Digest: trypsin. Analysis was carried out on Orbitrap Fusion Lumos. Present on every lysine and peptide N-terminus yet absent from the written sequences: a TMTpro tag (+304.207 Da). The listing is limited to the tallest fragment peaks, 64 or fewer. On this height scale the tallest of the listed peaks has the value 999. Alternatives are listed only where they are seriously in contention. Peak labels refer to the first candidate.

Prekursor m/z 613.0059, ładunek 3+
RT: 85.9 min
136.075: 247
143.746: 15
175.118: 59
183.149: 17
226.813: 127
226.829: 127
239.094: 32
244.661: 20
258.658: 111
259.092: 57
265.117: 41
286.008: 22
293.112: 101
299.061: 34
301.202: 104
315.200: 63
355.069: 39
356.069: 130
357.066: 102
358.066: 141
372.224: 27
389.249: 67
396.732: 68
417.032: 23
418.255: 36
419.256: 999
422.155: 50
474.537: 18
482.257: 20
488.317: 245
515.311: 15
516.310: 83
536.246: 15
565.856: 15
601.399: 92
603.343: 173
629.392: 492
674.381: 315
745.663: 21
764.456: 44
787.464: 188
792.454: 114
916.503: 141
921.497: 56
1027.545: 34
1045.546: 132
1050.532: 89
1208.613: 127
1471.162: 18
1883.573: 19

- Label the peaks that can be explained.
  y1 (175.118); y3 (389.249); y4 (488.317); y4++ (244.661); y5 (603.343); y6 (674.381); y7 (787.464); y8 (916.503); y9 (1045.546); y10 (1208.613); b1 (419.256); b2 (516.310); b3 (629.392); b4 (792.454); b5 (921.497); b6 (1050.532); y3-NH3 (372.224); y9-H2O (1027.545); a3 (601.399); a4 (764.456); int EE (259.092); int YE-CO (265.117); int YE (293.112); int YEE (422.155); imm Y (136.075)

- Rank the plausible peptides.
  * NPLYEEIADVTIR [0.99]